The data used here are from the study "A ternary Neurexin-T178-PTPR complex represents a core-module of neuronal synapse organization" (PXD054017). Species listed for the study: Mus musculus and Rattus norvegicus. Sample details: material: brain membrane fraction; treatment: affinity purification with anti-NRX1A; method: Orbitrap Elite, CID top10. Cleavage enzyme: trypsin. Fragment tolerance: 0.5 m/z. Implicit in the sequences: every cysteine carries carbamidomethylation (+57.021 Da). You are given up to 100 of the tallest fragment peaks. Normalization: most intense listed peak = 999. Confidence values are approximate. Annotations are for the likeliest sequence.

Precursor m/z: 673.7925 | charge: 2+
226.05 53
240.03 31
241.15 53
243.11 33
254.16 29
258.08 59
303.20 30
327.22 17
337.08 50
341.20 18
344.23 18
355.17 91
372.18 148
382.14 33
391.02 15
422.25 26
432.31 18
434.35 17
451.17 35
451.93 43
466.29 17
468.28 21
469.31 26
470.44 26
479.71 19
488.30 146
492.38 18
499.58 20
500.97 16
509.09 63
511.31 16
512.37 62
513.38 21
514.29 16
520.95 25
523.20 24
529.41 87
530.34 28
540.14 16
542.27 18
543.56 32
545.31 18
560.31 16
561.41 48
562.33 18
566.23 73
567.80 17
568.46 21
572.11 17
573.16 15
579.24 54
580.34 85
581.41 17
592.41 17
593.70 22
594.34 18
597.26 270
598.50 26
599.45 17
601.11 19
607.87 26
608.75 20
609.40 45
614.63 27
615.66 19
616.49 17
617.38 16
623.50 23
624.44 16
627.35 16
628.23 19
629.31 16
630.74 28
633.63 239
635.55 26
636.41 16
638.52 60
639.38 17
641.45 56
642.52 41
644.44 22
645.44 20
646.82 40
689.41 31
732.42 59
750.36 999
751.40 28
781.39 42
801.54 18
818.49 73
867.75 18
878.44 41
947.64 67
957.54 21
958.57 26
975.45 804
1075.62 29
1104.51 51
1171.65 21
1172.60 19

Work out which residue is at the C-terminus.
Residue: arginine (R).

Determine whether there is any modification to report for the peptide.
No modifications to list.

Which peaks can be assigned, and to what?
b3-NH3+ 226.05
b3+ 243.11
b4-NH3+ 355.17
b4+ 372.18
y3+ 422.25
b5-H2O+ 451.17
b5+ 469.31
y9++ 488.30
y5+ 566.23
b6-H2O+ 579.24
b6-NH3+ 580.34
b6-NH3+ 13C 581.41
b6+ 597.26
y7-H2O+ 732.42
y7+ 750.36
y7+ 13C 751.40
b8+ 781.39
y8+ 878.44
y9-H2O+ 957.54
y9+ 975.45
y10+ 1104.51

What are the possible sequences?
GGQEPQPSGSCSR, probability 99%

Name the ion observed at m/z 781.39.
mz=781.39; ion=b8+; description=the first 8 residues (GGQEPQPS), charge 1+

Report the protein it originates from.
Voltage-dependent T-type calcium channel subunit alpha (Cacna1g, Q5SUF7, Mus musculus), residues 472 to 484.